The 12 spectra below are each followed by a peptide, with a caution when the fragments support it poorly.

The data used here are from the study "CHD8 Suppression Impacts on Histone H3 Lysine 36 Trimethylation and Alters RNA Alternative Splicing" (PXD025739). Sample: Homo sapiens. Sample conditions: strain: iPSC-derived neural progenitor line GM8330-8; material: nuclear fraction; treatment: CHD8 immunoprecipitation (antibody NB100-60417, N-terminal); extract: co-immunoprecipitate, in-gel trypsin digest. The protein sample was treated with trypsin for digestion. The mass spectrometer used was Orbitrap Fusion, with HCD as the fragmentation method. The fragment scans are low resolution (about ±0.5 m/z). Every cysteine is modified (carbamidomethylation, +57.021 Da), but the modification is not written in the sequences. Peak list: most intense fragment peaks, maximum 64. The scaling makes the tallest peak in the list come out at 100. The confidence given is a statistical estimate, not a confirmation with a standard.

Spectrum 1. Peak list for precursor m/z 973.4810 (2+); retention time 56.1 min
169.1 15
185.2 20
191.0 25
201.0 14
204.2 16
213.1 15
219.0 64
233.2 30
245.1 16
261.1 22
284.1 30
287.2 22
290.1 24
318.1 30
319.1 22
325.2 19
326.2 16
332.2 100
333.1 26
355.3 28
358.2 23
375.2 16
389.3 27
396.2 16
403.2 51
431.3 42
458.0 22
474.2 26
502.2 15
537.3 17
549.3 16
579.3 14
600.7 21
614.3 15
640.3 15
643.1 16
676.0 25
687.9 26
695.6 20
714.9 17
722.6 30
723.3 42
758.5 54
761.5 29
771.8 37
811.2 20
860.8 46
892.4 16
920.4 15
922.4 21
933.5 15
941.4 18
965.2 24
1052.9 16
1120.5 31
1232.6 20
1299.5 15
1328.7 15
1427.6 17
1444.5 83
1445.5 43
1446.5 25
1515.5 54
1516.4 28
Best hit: FALVAPVQAEEDSGNVN[Deamidated]GK [0.85] / FALVAPVQAEEDSGN[Deamidated]VNGK [0.10]
Localization is not certain.
Modified residues: deamidation on N17 | Chemical formula: C84H132N22O31 | Organism: Homo sapiens
Annotated peaks (top candidate):
169.1 15 none
185.2 20 none
191.0 25 a2
201.0 14 b2-H2O
204.2 16 y2
213.1 15 none
219.0 64 b2
233.2 30 none
245.1 16 none
261.1 22 none
284.1 30 none
287.2 22 none
290.1 24 none
318.1 30 none
319.1 22 none
325.2 19 none
326.2 16 none
332.2 100 b3
333.1 26 none
355.3 28 none
358.2 23 none
375.2 16 none
389.3 27 none
396.2 16 none
403.2 51 a4
431.3 42 b4
458.0 22 none
474.2 26 a5
502.2 15 b5
537.3 17 none
549.3 16 none
579.3 14 none
600.7 21 none
614.3 15 none
640.3 15 none
643.1 16 none
676.0 25 y7
687.9 26 none
695.6 20 none
714.9 17 none
722.6 30 none
723.3 42 y14++
758.5 54 y15++
761.5 29 none
771.8 37 none
811.2 20 none
860.8 46 none
892.4 16 none
920.4 15 y9
922.4 21 none
933.5 15 none
941.4 18 none
965.2 24 precursor-NH3++
1052.9 16 none
1120.5 31 y11
1232.6 20 none
1299.5 15 none
1328.7 15 none
1427.6 17 y14-NH3
1444.5 83 y14
1445.5 43 y14 isotope
1446.5 25 none
1515.5 54 y15
1516.4 28 y15 isotope

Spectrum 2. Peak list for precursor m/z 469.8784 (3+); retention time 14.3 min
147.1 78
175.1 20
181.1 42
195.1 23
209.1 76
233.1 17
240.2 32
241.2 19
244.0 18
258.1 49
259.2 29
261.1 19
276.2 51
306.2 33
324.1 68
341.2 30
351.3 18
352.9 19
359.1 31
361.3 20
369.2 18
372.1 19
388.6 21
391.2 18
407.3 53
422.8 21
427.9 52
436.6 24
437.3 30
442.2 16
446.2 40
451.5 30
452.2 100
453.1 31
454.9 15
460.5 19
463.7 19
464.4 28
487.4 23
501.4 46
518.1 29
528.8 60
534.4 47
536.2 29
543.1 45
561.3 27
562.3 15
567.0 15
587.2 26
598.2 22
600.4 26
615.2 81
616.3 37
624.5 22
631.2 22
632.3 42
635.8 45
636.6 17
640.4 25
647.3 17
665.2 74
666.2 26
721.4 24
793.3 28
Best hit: HADQYKEQ[Deamidated]MEK [0.99]
Modified residues: deamidation on Q8 | Chemical formula: C59H90N16O22S | Organism: Homo sapiens
Annotated peaks:
147.1 78 y1
175.1 20 none
181.1 42 a2
195.1 23 none
209.1 76 b2
233.1 17 none
240.2 32 none
241.2 19 none
244.0 18 none
258.1 49 none
259.2 29 none
261.1 19 none
276.2 51 y2
306.2 33 none
324.1 68 b3
341.2 30 none
351.3 18 none
352.9 19 none
359.1 31 none
361.3 20 none
369.2 18 none
372.1 19 b6++
388.6 21 none
391.2 18 none
407.3 53 y3
422.8 21 none
427.9 52 none
436.6 24 none
437.3 30 none
442.2 16 none
446.2 40 none
451.5 30 none
452.2 100 b4
453.1 31 b4 isotope
454.9 15 none
460.5 19 none
463.7 19 none
464.4 28 none
487.4 23 none
501.4 46 b8++
518.1 29 none
528.8 60 none
534.4 47 none
536.2 29 y4
543.1 45 y8++
561.3 27 none
562.3 15 none
567.0 15 b9++
587.2 26 none
598.2 22 none
600.4 26 y9++
615.2 81 b5
616.3 37 b5 isotope
624.5 22 none
631.2 22 b10++
632.3 42 none
635.8 45 y10++
636.6 17 none
640.4 25 none
647.3 17 none
665.2 74 y5
666.2 26 y5 isotope
721.4 24 none
793.3 28 y6

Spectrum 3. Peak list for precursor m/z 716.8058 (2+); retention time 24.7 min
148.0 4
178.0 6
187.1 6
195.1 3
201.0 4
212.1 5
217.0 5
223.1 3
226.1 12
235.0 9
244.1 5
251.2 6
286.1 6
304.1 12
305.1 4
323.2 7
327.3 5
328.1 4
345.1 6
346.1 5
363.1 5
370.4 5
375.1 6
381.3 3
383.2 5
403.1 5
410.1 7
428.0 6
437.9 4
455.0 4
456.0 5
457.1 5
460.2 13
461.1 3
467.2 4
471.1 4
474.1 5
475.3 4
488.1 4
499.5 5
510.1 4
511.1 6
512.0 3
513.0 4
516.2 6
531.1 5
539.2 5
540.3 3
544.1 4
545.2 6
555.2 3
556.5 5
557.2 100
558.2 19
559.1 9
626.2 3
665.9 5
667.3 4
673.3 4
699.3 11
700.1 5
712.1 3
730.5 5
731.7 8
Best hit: TSDVN[Deamidated]ETQPPQSE [0.80] / TSDVNETQ[Deamidated]PPQSE [0.10]
Localization is not certain.
Organism: Homo sapiens
Annotated peaks (top candidate):
148.0 4 y1
178.0 6 none
187.1 6 none
195.1 3 none
201.0 4 none
212.1 5 none
217.0 5 none
223.1 3 none
226.1 12 none
235.0 9 y2
244.1 5 none
251.2 6 none
286.1 6 b3-H2O
304.1 12 b3
305.1 4 none
323.2 7 none
327.3 5 none
328.1 4 none
345.1 6 none
346.1 5 none
363.1 5 y3
370.4 5 none
375.1 6 none
381.3 3 none
383.2 5 none
403.1 5 b4
410.1 7 none
428.0 6 none
437.9 4 none
455.0 4 none
456.0 5 none
457.1 5 none
460.2 13 y4
461.1 3 y4 isotope
467.2 4 none
471.1 4 none
474.1 5 none
475.3 4 none
488.1 4 none
499.5 5 none
510.1 4 none
511.1 6 none
512.0 3 none
513.0 4 none
516.2 6 none
531.1 5 none
539.2 5 none
540.3 3 none
544.1 4 none
545.2 6 none
555.2 3 none
556.5 5 none
557.2 100 y5
558.2 19 y5 isotope
559.1 9 none
626.2 3 none
665.9 5 none
667.3 4 y6-H2O
673.3 4 none
699.3 11 none
700.1 5 none
712.1 3 none
730.5 5 none
731.7 8 none

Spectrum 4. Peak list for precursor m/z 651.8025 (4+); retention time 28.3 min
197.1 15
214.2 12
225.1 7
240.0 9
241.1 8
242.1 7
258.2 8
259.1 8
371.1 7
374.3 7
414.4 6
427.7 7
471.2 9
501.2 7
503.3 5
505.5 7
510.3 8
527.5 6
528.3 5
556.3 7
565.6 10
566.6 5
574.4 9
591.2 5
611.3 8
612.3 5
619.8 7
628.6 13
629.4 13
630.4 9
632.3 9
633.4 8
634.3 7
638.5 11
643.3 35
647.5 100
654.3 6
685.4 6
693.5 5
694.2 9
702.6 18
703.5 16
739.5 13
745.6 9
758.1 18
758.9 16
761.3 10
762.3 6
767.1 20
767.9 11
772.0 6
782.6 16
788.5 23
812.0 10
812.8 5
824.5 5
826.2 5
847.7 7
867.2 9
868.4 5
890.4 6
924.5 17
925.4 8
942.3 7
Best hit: QLEEEKN[Deamidated]SLQEQQEEEEEARK [0.60] / QLEEEKNSLQ[Deamidated]EQQEEEEEARK [0.20] / QLEEEKNSLQEQ[Deamidated]QEEEEEARK [0.10]
Localization is not certain.
Organism: Homo sapiens
Annotated peaks (top candidate):
197.1 15 none
214.2 12 a2
225.1 7 b2-NH3
240.0 9 none
241.1 8 none
242.1 7 none
258.2 8 none
259.1 8 none
371.1 7 b3
374.3 7 y3
414.4 6 none
427.7 7 none
471.2 9 none
501.2 7 none
503.3 5 y4
505.5 7 none
510.3 8 y8++
527.5 6 none
528.3 5 none
556.3 7 none
565.6 10 none
566.6 5 none
574.4 9 y9++
591.2 5 none
611.3 8 none
612.3 5 none
619.8 7 none
628.6 13 none
629.4 13 b5
630.4 9 none
632.3 9 y5
633.4 8 none
634.3 7 none
638.5 11 y10++
643.3 35 none
647.5 100 precursor-H2O++++
654.3 6 none
685.4 6 none
693.5 5 none
694.2 9 none
702.6 18 y17+++ or y11++
703.5 16 none
739.5 13 b6-H2O or y18-H2O+++
745.6 9 y18+++
758.1 18 none
758.9 16 none
761.3 10 y6
762.3 6 y6 isotope
767.1 20 y12++
767.9 11 none
772.0 6 none
782.6 16 none
788.5 23 y19+++
812.0 10 none
812.8 5 none
824.5 5 none
826.2 5 none
847.7 7 none
867.2 9 y14++
868.4 5 none
890.4 6 y7
924.5 17 y15++
925.4 8 none
942.3 7 none

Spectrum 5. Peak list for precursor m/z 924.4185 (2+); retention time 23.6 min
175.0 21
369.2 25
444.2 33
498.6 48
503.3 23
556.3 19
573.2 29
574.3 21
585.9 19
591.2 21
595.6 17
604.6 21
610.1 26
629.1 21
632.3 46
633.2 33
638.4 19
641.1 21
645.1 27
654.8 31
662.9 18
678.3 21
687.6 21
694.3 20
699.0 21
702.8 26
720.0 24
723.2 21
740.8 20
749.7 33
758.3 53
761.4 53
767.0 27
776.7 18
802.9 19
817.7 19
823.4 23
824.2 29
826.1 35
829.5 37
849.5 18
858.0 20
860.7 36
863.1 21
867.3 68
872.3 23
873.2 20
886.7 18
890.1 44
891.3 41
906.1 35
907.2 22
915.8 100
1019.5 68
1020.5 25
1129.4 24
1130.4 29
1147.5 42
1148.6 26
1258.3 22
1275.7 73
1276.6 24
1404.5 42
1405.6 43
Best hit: N[Deamidated]SLQEQQEEEEEARK [0.95]
Modified residues: deamidation on N1 | Chemical formula: C73H118N22O34 | Organism: Homo sapiens
Annotated peaks:
175.0 21 a2
369.2 25 none
444.2 33 b4
498.6 48 none
503.3 23 y4
556.3 19 b5-NH3
573.2 29 b5
574.3 21 none
585.9 19 none
591.2 21 none
595.6 17 none
604.6 21 none
610.1 26 none
629.1 21 none
632.3 46 y5
633.2 33 none
638.4 19 y10++
641.1 21 none
645.1 27 none
654.8 31 none
662.9 18 none
678.3 21 none
687.6 21 none
694.3 20 none
699.0 21 none
702.8 26 y11++
720.0 24 none
723.2 21 none
740.8 20 none
749.7 33 none
758.3 53 none
761.4 53 y6
767.0 27 y12++
776.7 18 none
802.9 19 none
817.7 19 none
823.4 23 y13++
824.2 29 none
826.1 35 none
829.5 37 none
849.5 18 none
858.0 20 y14-H2O++
860.7 36 none
863.1 21 none
867.3 68 y14++
872.3 23 y7-H2O
873.2 20 none
886.7 18 none
890.1 44 none
891.3 41 none
906.1 35 none
907.2 22 none
915.8 100 precursor-H2O++
1019.5 68 y8
1020.5 25 y8 isotope
1129.4 24 none
1130.4 29 none
1147.5 42 y9
1148.6 26 y9 isotope
1258.3 22 none
1275.7 73 y10
1276.6 24 y10 isotope
1404.5 42 y11
1405.6 43 y11 isotope

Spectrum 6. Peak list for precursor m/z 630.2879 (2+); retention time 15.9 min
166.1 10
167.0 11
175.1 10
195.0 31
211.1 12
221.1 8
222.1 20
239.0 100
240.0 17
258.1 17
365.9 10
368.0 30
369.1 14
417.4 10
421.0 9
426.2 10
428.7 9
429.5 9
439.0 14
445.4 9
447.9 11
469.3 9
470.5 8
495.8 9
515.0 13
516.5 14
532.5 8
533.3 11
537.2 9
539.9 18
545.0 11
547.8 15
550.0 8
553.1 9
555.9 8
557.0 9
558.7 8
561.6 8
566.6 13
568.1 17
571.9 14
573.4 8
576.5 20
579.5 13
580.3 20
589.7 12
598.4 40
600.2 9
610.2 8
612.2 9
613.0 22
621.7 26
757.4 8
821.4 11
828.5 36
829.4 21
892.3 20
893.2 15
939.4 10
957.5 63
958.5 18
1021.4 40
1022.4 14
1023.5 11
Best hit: THEAQ[Deamidated]IQEM[Oxidation]R [0.65] / THEAQIQ[Deamidated]EM[Oxidation]R [0.35]
Localization is not certain.
Organism: Homo sapiens
Annotated peaks (top candidate):
166.1 10 none
167.0 11 none
175.1 10 y1
195.0 31 none
211.1 12 none
221.1 8 b2-H2O
222.1 20 none
239.0 100 b2
240.0 17 none
258.1 17 none
365.9 10 none
368.0 30 b3
369.1 14 none
417.4 10 none
421.0 9 b4-H2O
426.2 10 none
428.7 9 none
429.5 9 none
439.0 14 b4
445.4 9 none
447.9 11 none
469.3 9 none
470.5 8 none
495.8 9 none
515.0 13 none
516.5 14 none
532.5 8 none
533.3 11 none
537.2 9 none
539.9 18 none
545.0 11 none
547.8 15 none
550.0 8 none
553.1 9 none
555.9 8 none
557.0 9 none
558.7 8 none
561.6 8 none
566.6 13 none
568.1 17 b5
571.9 14 none
573.4 8 none
576.5 20 none
579.5 13 none
580.3 20 none
589.7 12 none
598.4 40 none
600.2 9 none
610.2 8 none
612.2 9 none
613.0 22 none
621.7 26 none
757.4 8 none
821.4 11 y6
828.5 36 none
829.4 21 none
892.3 20 y7
893.2 15 none
939.4 10 none
957.5 63 none
958.5 18 none
1021.4 40 y8
1022.4 14 y8 isotope
1023.5 11 none

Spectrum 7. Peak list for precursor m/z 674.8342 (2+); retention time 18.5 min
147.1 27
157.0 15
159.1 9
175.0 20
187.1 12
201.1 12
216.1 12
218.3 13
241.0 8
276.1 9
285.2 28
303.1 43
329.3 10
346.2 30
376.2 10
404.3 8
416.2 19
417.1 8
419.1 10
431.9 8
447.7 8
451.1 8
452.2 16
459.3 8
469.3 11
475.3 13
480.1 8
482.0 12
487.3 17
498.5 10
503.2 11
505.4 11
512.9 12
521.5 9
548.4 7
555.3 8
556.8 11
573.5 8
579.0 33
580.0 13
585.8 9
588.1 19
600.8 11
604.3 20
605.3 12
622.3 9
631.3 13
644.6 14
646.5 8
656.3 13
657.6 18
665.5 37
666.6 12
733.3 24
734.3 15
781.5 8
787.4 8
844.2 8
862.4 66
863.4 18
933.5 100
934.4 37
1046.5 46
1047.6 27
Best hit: SSQLAEEEEKAK [0.99]
Modified residues: none | Chemical formula: C55H93N15O24 | Organism: Homo sapiens
Annotated peaks:
147.1 27 y1 or a2
157.0 15 b2-H2O
159.1 9 none
175.0 20 b2
187.1 12 none
201.1 12 y2-NH3
216.1 12 none
218.3 13 none
241.0 8 none
276.1 9 none
285.2 28 none
303.1 43 b3
329.3 10 none
346.2 30 y3
376.2 10 none
404.3 8 none
416.2 19 b4
417.1 8 none
419.1 10 none
431.9 8 y7++
447.7 8 none
451.1 8 none
452.2 16 none
459.3 8 a5
469.3 11 b5-H2O
475.3 13 y4
480.1 8 none
482.0 12 none
487.3 17 b5
498.5 10 none
503.2 11 none
505.4 11 none
512.9 12 none
521.5 9 none
548.4 7 none
555.3 8 none
556.8 11 none
573.5 8 none
579.0 33 none
580.0 13 none
585.8 9 none
588.1 19 none
600.8 11 none
604.3 20 y5
605.3 12 none
622.3 9 none
631.3 13 y11++
644.6 14 none
646.5 8 none
656.3 13 none
657.6 18 none
665.5 37 precursor-H2O++
666.6 12 none
733.3 24 y6
734.3 15 y6 isotope
781.5 8 none
787.4 8 none
844.2 8 none
862.4 66 y7
863.4 18 y7 isotope
933.5 100 y8
934.4 37 y8 isotope
1046.5 46 y9
1047.6 27 y9 isotope

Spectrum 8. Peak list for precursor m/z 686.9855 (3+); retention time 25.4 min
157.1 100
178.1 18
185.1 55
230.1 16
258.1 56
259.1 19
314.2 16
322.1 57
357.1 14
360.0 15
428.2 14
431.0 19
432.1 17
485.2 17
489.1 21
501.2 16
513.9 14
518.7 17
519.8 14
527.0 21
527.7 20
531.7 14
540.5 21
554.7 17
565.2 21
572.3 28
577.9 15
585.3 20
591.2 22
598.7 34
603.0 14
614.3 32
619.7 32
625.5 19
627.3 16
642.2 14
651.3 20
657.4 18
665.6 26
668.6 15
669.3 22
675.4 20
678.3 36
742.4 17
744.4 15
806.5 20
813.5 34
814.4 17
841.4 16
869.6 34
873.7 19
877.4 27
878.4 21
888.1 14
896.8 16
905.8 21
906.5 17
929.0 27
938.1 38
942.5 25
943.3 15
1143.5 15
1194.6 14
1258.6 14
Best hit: ALEEETKN[Deamidated]HEAQIQDM[Oxidation]R [0.90]
Modified residues: deamidation on N8 and oxidation on M16 | Chemical formula: C83H135N25O34S | Organism: Homo sapiens
Annotated peaks:
157.1 100 y1-H2O or a2
178.1 18 none
185.1 55 b2
230.1 16 none
258.1 56 none
259.1 19 none
314.2 16 b3
322.1 57 y2
357.1 14 none
360.0 15 none
428.2 14 none
431.0 19 none
432.1 17 none
485.2 17 none
489.1 21 none
501.2 16 none
513.9 14 none
518.7 17 none
519.8 14 none
527.0 21 none
527.7 20 b9++
531.7 14 none
540.5 21 none
554.7 17 none
565.2 21 y4
572.3 28 b5 or y9++
577.9 15 none
585.3 20 none
591.2 22 none
598.7 34 none
603.0 14 none
614.3 32 none
619.7 32 none
625.5 19 none
627.3 16 b11++
642.2 14 none
651.3 20 none
657.4 18 none
665.6 26 none
668.6 15 none
669.3 22 none
675.4 20 none
678.3 36 y5
742.4 17 none
744.4 15 y12++
806.5 20 y6
813.5 34 none
814.4 17 none
841.4 16 none
869.6 34 b15++
873.7 19 y14++
877.4 27 y7
878.4 21 none
888.1 14 none
896.8 16 none
905.8 21 none
906.5 17 none
929.0 27 none
938.1 38 y15++
942.5 25 none
943.3 15 none
1143.5 15 y9
1194.6 14 none
1258.6 14 y10

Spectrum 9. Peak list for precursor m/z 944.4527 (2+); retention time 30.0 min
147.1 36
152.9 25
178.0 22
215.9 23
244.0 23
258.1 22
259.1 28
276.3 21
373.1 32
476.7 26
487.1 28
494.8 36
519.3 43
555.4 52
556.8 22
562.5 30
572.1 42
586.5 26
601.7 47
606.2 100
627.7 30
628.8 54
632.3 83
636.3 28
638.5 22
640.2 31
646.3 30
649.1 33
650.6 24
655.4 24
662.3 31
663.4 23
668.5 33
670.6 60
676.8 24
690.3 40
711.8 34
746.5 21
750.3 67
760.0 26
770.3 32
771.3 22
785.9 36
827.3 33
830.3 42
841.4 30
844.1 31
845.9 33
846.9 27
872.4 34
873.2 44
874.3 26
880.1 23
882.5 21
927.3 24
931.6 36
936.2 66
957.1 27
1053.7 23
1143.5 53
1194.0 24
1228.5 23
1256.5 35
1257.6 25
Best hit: VEEEEERNQILQ[Deamidated]NEK [0.60] / VEEEEERNQILQN[Deamidated]EK [0.40]
Localization is not certain.
Organism: Homo sapiens
Annotated peaks (top candidate):
147.1 36 y1
152.9 25 none
178.0 22 none
215.9 23 none
244.0 23 none
258.1 22 y2-H2O
259.1 28 y2-NH3
276.3 21 y2
373.1 32 none
476.7 26 none
487.1 28 b4
494.8 36 none
519.3 43 y4
555.4 52 none
556.8 22 none
562.5 30 none
572.1 42 none
586.5 26 none
601.7 47 none
606.2 100 none
627.7 30 none
628.8 54 b10++
632.3 83 y5
636.3 28 none
638.5 22 none
640.2 31 none
646.3 30 none
649.1 33 none
650.6 24 none
655.4 24 none
662.3 31 none
663.4 23 none
668.5 33 none
670.6 60 none
676.8 24 none
690.3 40 none
711.8 34 none
746.5 21 none
750.3 67 none
760.0 26 none
770.3 32 none
771.3 22 none
785.9 36 none
827.3 33 none
830.3 42 y13++
841.4 30 none
844.1 31 none
845.9 33 none
846.9 27 none
872.4 34 none
873.2 44 none
874.3 26 none
880.1 23 none
882.5 21 none
927.3 24 none
931.6 36 none
936.2 66 none
957.1 27 none
1053.7 23 none
1143.5 53 y9
1194.0 24 none
1228.5 23 none
1256.5 35 b10
1257.6 25 b10 isotope

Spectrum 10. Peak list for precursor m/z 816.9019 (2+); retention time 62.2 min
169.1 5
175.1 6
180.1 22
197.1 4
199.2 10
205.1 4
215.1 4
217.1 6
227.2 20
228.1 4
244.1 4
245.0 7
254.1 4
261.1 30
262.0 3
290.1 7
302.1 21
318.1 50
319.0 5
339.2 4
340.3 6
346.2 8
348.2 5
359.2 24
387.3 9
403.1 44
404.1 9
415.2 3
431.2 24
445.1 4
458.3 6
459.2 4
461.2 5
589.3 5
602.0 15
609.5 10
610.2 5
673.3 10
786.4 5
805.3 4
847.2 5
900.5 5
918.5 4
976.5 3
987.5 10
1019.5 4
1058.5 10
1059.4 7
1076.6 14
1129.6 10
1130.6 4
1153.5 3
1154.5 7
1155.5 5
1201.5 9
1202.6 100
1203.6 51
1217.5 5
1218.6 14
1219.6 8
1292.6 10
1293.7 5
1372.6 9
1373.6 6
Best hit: IM[Oxidation]GIPEEEQ[Deamidated]MGLLR [0.95]
Modified residues: oxidation on M2 and deamidation on Q9 | Chemical formula: C69H117N17O24S2 | Organism: Homo sapiens
Annotated peaks:
169.1 5 none
175.1 6 y1
180.1 22 none
197.1 4 none
199.2 10 none
205.1 4 none
215.1 4 none
217.1 6 none
227.2 20 none
228.1 4 none
244.1 4 none
245.0 7 none
254.1 4 none
261.1 30 b2
262.0 3 none
290.1 7 a3
302.1 21 none
318.1 50 b3
319.0 5 none
339.2 4 none
340.3 6 none
346.2 8 none
348.2 5 none
359.2 24 none
387.3 9 none
403.1 44 a4
404.1 9 none
415.2 3 none
431.2 24 b4
445.1 4 none
458.3 6 y4
459.2 4 none
461.2 5 none
589.3 5 y5
602.0 15 y10++
609.5 10 none
610.2 5 none
673.3 10 none
786.4 5 b7
805.3 4 none
847.2 5 none
900.5 5 none
918.5 4 none
976.5 3 y8
987.5 10 none
1019.5 4 none
1058.5 10 none
1059.4 7 none
1076.6 14 none
1129.6 10 none
1130.6 4 none
1153.5 3 none
1154.5 7 none
1155.5 5 none
1201.5 9 none
1202.6 100 y10
1203.6 51 y10 isotope
1217.5 5 none
1218.6 14 none
1219.6 8 none
1292.6 10 none
1293.7 5 none
1372.6 9 y12
1373.6 6 y12 isotope

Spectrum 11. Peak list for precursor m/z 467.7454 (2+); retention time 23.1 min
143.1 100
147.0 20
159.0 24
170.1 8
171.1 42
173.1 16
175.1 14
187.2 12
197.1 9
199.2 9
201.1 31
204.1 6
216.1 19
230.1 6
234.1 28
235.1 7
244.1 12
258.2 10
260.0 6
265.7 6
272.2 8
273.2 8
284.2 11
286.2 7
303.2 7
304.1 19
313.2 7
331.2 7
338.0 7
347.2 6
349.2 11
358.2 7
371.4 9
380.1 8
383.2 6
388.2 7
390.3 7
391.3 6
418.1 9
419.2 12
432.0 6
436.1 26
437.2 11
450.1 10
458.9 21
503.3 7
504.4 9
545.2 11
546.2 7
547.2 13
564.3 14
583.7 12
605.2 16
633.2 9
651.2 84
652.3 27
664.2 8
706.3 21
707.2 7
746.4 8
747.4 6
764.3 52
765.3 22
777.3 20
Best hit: GLLSQSDSK [0.99]
Modified residues: none | Chemical formula: C38H67N11O16 | Organism: Homo sapiens
Annotated peaks:
143.1 100 a2
147.0 20 y1
159.0 24 none
170.1 8 none
171.1 42 b2
173.1 16 none
175.1 14 none
187.2 12 none
197.1 9 none
199.2 9 none
201.1 31 none
204.1 6 none
216.1 19 y2-H2O
230.1 6 none
234.1 28 y2
235.1 7 none
244.1 12 none
258.2 10 none
260.0 6 none
265.7 6 none
272.2 8 none
273.2 8 none
284.2 11 b3
286.2 7 none
303.2 7 none
304.1 19 none
313.2 7 none
331.2 7 y3-H2O
338.0 7 none
347.2 6 none
349.2 11 y3
358.2 7 none
371.4 9 none
380.1 8 none
383.2 6 none
388.2 7 none
390.3 7 none
391.3 6 none
418.1 9 none
419.2 12 none
432.0 6 none
436.1 26 y4
437.2 11 none
450.1 10 none
458.9 21 precursor-H2O++
503.3 7 none
504.4 9 none
545.2 11 none
546.2 7 none
547.2 13 y5-NH3
564.3 14 y5
583.7 12 none
605.2 16 none
633.2 9 y6-H2O
651.2 84 y6
652.3 27 y6 isotope
664.2 8 none
706.3 21 none
707.2 7 none
746.4 8 y7-H2O
747.4 6 none
764.3 52 y7
765.3 22 y7 isotope
777.3 20 none

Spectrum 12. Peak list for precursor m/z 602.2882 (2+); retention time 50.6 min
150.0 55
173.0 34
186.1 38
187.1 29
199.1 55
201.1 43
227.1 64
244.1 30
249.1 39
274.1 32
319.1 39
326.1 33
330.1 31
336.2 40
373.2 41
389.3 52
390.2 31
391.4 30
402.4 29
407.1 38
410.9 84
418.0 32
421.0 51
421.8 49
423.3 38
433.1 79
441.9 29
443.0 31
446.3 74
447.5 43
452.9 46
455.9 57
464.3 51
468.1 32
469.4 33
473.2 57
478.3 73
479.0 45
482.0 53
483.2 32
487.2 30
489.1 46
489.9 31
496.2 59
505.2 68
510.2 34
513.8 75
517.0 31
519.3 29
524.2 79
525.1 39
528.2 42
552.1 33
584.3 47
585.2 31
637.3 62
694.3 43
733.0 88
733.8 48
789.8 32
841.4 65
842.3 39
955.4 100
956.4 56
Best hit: LCHLLGM[Oxidation]NVM [0.99]
Modified residues: oxidation on M7 | Chemical formula: C50H86N14O14S3 | Organism: Homo sapiens
Annotated peaks:
150.0 55 y1
173.0 34 none
186.1 38 none
187.1 29 none
199.1 55 none
201.1 43 none
227.1 64 none
244.1 30 none
249.1 39 y2
274.1 32 b2
319.1 39 none
326.1 33 none
330.1 31 none
336.2 40 none
373.2 41 none
389.3 52 none
390.2 31 none
391.4 30 none
402.4 29 none
407.1 38 none
410.9 84 none
418.0 32 none
421.0 51 none
421.8 49 none
423.3 38 none
433.1 79 none
441.9 29 none
443.0 31 none
446.3 74 none
447.5 43 none
452.9 46 none
455.9 57 none
464.3 51 none
468.1 32 none
469.4 33 none
473.2 57 none
478.3 73 none
479.0 45 none
482.0 53 none
483.2 32 none
487.2 30 none
489.1 46 none
489.9 31 none
496.2 59 none
505.2 68 none
510.2 34 y4
513.8 75 none
517.0 31 none
519.3 29 none
524.2 79 b4
525.1 39 none
528.2 42 none
552.1 33 none
584.3 47 none
585.2 31 none
637.3 62 b5
694.3 43 b6
733.0 88 none
733.8 48 none
789.8 32 none
841.4 65 b7
842.3 39 b7 isotope
955.4 100 b8
956.4 56 b8 isotope